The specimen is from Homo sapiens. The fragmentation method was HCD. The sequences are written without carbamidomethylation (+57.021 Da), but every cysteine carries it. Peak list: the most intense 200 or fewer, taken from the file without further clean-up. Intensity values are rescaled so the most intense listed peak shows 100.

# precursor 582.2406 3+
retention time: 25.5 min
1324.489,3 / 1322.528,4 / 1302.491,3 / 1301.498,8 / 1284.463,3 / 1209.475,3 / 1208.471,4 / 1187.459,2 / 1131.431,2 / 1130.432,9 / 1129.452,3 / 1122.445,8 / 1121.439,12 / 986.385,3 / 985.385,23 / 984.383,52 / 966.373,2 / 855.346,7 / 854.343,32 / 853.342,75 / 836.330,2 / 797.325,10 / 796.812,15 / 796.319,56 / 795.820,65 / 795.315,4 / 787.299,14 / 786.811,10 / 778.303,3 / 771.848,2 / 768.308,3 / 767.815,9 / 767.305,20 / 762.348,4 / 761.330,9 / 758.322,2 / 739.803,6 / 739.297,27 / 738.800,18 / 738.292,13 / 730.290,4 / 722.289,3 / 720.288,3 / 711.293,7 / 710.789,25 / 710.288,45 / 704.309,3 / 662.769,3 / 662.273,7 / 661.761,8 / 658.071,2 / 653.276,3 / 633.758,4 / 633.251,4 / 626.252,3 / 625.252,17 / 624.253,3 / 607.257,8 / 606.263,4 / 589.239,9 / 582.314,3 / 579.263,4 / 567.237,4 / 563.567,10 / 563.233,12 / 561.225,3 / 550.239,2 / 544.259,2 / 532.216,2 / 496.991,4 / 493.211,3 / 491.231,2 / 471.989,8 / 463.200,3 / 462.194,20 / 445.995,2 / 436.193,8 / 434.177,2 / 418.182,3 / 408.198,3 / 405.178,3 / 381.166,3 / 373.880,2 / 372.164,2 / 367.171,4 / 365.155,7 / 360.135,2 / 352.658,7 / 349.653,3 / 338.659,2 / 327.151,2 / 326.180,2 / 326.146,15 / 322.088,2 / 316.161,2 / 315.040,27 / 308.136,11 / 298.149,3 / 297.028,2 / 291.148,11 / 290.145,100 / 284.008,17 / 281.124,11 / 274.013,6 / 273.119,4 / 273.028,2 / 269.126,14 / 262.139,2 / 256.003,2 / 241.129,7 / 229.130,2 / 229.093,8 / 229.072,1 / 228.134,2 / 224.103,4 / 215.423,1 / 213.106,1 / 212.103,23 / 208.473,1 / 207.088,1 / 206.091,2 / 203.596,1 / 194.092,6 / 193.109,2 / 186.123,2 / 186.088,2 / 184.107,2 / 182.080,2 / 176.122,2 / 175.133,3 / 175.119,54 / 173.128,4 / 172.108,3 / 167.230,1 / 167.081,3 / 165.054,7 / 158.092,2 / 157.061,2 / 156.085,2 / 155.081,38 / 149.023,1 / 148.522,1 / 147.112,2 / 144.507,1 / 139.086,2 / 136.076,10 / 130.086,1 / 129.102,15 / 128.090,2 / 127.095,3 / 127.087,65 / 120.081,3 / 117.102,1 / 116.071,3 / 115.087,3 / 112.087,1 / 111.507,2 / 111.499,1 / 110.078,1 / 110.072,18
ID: GPGGGPGGSHMGGNYGDDR (very strong)
Molecular formula: C69H101N25O27S; Intensity explained: 74%; Bond coverage: 16 of 18; Protein: RNA-binding protein FUS (FUS, P35637); Position in protein: 454-472; Protein's organism: Homo sapiens; Neutral mass: 1743.700 Da; Order not shown by the fragments: G16-D17
Peak annotations: 110.072 = immonium H, 112.087 = immonium R-NH3, 127.087 = a2, 128.090 = a2 13C, 136.076 = immonium Y, 155.081 = b2, 156.085 = b2 13C, 158.092 = y1-NH3, 175.119 = y1, 176.122 = y1 13C, 184.107 = a3, 194.092 = b3-H2O, 212.103 = b3, 213.106 = b3 13C, 229.093 = internal GGN, 241.129 = a4, 269.126 = b4, 273.119 = y2-NH3, 290.145 = y2, 291.148 = y2 13C, 298.149 = a5, 308.136 = b5-H2O, 326.146 = b5, 327.151 = b5 13C, 360.135 = internal MGGN, 372.164 = b10-H2O^2, 381.166 = b10^2, 436.193 = internal PGGSH, 462.194 = y4, 463.200 = y4 13C, 561.225 = y10^2, 563.233 = y18^3, 563.567 = y18^3 13C, 567.237 = internal PGGSHM, 606.263 = b9-H2O, 624.253 = y12-H2O^2, 625.252 = y5, 626.252 = y5 13C, 633.251 = y12^2, 633.758 = y12^2 13C, 661.761 = y13^2, 710.288 = y14^2, 710.789 = y14^2 13C, 711.293 = y14^2 13C2, 730.290 = y15-NH3^2, 738.800 = y15^2, 739.297 = y6, 761.330 = b10, 767.305 = y16^2, 778.303 = y7-H2O, 786.811 = y17-H2O^2, 787.299 = y17-NH3^2, 795.820 = y17^2, 796.319 = y17^2 13C, 853.342 = y8, 854.343 = y8 13C, 855.346 = y8 13C2, 966.373 = y9-H2O, 984.383 = y9, 985.385 = y9 13C, 986.385 = y9 13C2, 1121.439 = y10, 1122.445 = y10 13C, 1208.471 = y11, 1209.475 = y11 13C, 1322.528 = y13